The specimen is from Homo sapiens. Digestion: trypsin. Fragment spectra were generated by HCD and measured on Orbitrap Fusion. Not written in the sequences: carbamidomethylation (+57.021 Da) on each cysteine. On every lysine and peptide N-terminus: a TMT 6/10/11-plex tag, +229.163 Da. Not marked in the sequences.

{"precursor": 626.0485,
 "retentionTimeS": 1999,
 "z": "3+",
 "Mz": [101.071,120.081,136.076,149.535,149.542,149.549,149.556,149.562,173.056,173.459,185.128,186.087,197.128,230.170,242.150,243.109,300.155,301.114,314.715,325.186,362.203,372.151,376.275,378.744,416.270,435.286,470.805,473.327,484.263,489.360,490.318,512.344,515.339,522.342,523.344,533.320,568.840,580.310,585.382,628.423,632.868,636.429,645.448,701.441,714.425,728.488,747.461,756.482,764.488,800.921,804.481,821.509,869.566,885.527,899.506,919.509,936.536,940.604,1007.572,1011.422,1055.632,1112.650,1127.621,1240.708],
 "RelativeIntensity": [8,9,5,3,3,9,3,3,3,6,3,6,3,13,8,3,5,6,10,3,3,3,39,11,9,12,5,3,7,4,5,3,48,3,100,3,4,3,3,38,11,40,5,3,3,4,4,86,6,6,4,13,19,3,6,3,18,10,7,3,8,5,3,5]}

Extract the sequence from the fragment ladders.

The precursor at m/z 626.0485, charge 3+, has a neutral mass of 1875.124 Da.

y ions in order from the C-terminus, measured from water plus a proton (19.018):
y1 376.275: +357.257 = K(+229.16)
y2 523.344: +147.069 = F
y3 636.429: +113.085 = L/I
y4 764.488: +128.059 = Q
y5 821.509: +57.021 = G
y6 936.536: +115.027 = D
y7 1007.572: +71.036 = A
From the last y ion to the intact peptide (MH+): 868.56 = a gap, not read here

b series, N-terminal residue first, counted from a proton (1.007):
b2 416.270: +415.263 = possibly S + V, after taking off the terminal +229.16 (order not shown)
b3 515.339: +99.069 = V
b4 628.423: +113.084 = L/I
b5 756.482: +128.059 = Q
b6 869.566: +113.084 = L/I
b7 940.604: +71.038 = A
b8 1055.632: +115.028 = D
b9 1112.650: +57.018 = G
b10 1240.708: +128.058 = Q
From the final b ion to the full peptide (MH+, water subtracted): 617.41 = a gap, not read here

These singly charged ions give only part of the sequence: [415.263 Da]VLQLADGQLFK. Mass does not tell L from I, so L stands for either.

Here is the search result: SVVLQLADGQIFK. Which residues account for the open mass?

415.263 = (+229.16)-SV (calculated 415.263)
Calculated mass 1875.124 Da; observed 1875.124 Da.

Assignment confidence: 99%
Fragment assignments: 376.275 [y1+]; 523.344 [y2+]; 636.429 [y3+]; 764.488 [y4+]; 821.509 [y5+]; 936.536 [y6+]; 1007.572 [y7+]; 416.270 [b2+]; 515.339 [b3+]; 628.423 [b4+]; 756.482 [b5+]; 869.566 [b6+]; 940.604 [b7+]; 1055.632 [b8+]; 1112.650 [b9+]; 1240.708 [b10+]; 747.461 [y4-NH3+]; 804.481 [y5-NH3+]; 919.509 [y6-NH3+]; 728.488 [a5+]; 173.056 [int. DG]; 185.128 [int. LA]; 186.087 [int. GQ]; 242.150 [int. LQ]; 300.155 [int. LAD]; 301.114 [int. DGQ]; 372.151 [int. ADGQ]; 101.071 [Q immonium]; 120.081 [F immonium]; 230.170 [cleaved tag]